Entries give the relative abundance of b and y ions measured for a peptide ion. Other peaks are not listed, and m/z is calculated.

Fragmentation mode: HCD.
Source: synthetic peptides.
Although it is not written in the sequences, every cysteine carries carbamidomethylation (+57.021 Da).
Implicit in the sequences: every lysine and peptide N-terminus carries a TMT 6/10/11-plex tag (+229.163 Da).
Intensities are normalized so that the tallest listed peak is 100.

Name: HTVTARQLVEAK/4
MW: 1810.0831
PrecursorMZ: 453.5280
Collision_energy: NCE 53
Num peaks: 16
184.118 49 b(1)^2+
234.642 13 b(2)^2+
284.176 4 b(3)^2+
299.182 2 b(6)^3+
334.700 4 b(4)^2+
367.229 100 b(1)
376.276 63 y(1)
447.313 40 y(2)
448.269 32 b(6)^2+
468.277 30 b(2)
512.298 6 b(7)^2+
567.345 8 b(3)
576.355 15 y(3)
668.393 6 b(4)
675.424 3 y(4)
739.430 5 b(5)

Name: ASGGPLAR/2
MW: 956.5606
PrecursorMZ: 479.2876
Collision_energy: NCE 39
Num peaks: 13
175.119 68 y(1)
246.156 4 y(2)
301.207 13 b(1)
388.239 7 b(2)
445.261 6 b(3)
456.293 4 y(4)
502.282 100 b(4)
513.314 4 y(5)
570.336 7 y(6)
599.335 9 b(5)
657.368 21 y(7)
712.419 40 b(6)
783.456 17 b(7)

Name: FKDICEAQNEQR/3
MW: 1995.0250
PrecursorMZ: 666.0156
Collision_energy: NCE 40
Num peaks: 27
175.119 37 y(1)
303.178 47 y(2)
367.752 4 b(2)^2+
377.239 11 b(1)
425.265 100 b(3)^2+
432.220 4 y(3)
481.807 14 b(4)^2+
546.263 7 y(4)
561.823 19 b(5)^2+
626.344 37 b(6)^2+
661.863 22 b(7)^2+
674.322 8 y(5)
725.892 13 b(8)^2+
745.359 24 y(6)
782.913 7 b(9)^2+
810.404 4 y(11)^2+
847.435 3 b(10)^2+
849.523 10 b(3)
874.401 10 y(7)
911.464 8 b(11)^2+
962.608 2 b(4)
1034.432 19 y(8)
1122.638 2 b(5)
1147.516 31 y(9)
1251.681 3 b(6)
1262.543 9 y(10)
1322.718 2 b(7)

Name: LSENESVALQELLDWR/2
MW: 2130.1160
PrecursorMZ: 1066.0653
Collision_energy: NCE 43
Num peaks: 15
175.119 20 y(1)
343.254 14 b(1)
361.198 100 y(2)
430.286 8 b(2)
476.225 2 y(3)
559.329 7 b(3)
673.372 6 b(4)
702.393 3 y(5)
802.414 8 b(5)
889.446 11 b(6)
988.515 6 b(7)
1059.552 7 b(8)
1143.616 2 y(9)
1172.636 2 b(9)
1329.716 1 y(11)

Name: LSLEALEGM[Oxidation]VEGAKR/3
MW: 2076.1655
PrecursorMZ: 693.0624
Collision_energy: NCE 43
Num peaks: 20
175.119 36 y(1)
266.692 3 y(2)^2+
302.211 3 y(3)^2+
330.721 50 y(4)^2+
343.254 46 b(1)
395.243 8 y(5)^2+
430.286 42 b(2)
444.777 15 y(6)^2+
532.377 2 y(2)
543.370 26 b(3)
546.805 1 y(8)^2+
603.414 2 y(3)
660.435 18 y(4)
672.413 100 b(4)
743.450 59 b(5)
789.478 8 y(5)
856.534 19 b(6)
888.546 6 y(6)
985.577 9 b(7)
1042.598 8 b(8)

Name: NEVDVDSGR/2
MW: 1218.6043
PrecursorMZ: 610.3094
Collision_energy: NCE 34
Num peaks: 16
175.119 10 y(1)
232.140 2 y(2)
319.172 100 y(3)
344.213 8 b(1)
434.199 2 y(4)
473.256 15 b(2)
533.268 41 y(5)
572.324 9 b(3)
648.295 4 y(6)
687.351 48 b(4)
747.363 7 y(7)
786.419 7 b(5)
876.406 4 y(8)
901.446 49 b(6)
988.478 4 b(7)
1045.500 5 b(8)